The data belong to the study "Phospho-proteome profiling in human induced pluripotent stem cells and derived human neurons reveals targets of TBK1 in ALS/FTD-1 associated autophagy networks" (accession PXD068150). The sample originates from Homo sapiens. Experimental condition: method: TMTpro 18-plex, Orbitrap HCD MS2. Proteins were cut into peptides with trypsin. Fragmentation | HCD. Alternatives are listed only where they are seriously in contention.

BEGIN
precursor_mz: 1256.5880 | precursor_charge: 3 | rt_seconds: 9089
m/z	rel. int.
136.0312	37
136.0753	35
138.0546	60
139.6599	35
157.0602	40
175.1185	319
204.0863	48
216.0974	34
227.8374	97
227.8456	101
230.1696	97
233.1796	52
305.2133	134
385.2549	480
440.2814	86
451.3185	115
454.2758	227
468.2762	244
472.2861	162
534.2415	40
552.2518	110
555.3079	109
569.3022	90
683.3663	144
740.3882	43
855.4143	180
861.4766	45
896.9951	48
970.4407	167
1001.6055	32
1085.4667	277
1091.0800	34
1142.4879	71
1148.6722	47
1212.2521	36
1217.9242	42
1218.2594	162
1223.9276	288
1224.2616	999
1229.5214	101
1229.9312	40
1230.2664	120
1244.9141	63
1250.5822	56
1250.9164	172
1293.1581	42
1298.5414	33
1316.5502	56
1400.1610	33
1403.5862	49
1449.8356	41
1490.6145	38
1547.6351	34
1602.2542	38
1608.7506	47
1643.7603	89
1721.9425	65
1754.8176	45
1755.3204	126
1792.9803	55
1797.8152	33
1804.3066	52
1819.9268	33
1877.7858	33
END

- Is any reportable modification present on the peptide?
  Reportable modification: yes; a TMTpro tag on the N-terminus, a TMTpro tag on K26 and phosphorylation on S28.

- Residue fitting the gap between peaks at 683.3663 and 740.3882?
  The distance between the peaks is 57.0219, which fits the residue mass of glycine (G), 57.0215.

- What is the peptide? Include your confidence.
  * [TMTpro]-YSQGDDDGSSSSGGSSVAGSQSTLFK[TMTpro]DS[Phospho]PLR (very strong, 99%)

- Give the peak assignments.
  175.12 is y1; 385.25 is y3; 552.25 is y4; 1819.93 is y13; 468.28 is b1; 555.31 is b2; 683.37 is b3; 740.39 is b4; 855.41 is b5; 970.44 is b6; 1085.47 is b7; 1142.49 is b8; 1229.52 is b9; 1316.55 is b10; 1403.59 is b11; 1490.61 is b12; 1547.64 is b13; 1877.79 is b17; 1608.75 is b27^2; 454.28 is y4-H3PO4; 534.24 is y4-H2O; 569.30 is y5-H3PO4; 1001.61 is y6-H3PO4; 1148.67 is y7-H3PO4; 1449.84 is y10-H3PO4; 1721.94 is y13-H3PO4; 861.48 is y13-H3PO4^2; 1792.98 is y14-H3PO4; 897.00 is y14-H3PO4^2; 1293.16 is y24-H3PO4^2; 1298.54 is b10-H2O; 440.28 is a1; 1223.93 is prec-H3PO4^3; 1250.58 is prec-H2O^3; 1250.92 is prec-NH3^3; 216.10 is SQ internal; 136.08 is Y immonium; 305.21 is tag ion; 1224.26 is prec-H3PO4^3+i

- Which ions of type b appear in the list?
  b1, b2, b3, b4, b5, b6, b7, b8, b9, b10, b11, b12, b13, b17 and b27.

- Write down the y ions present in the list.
  y1, y3, y4 and y13.

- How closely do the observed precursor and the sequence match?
  The deviation from the calculated m/z of 1256.5892 is -0.9 ppm.

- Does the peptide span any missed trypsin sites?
  The missed-cleavage count is 1, with no cut after K26.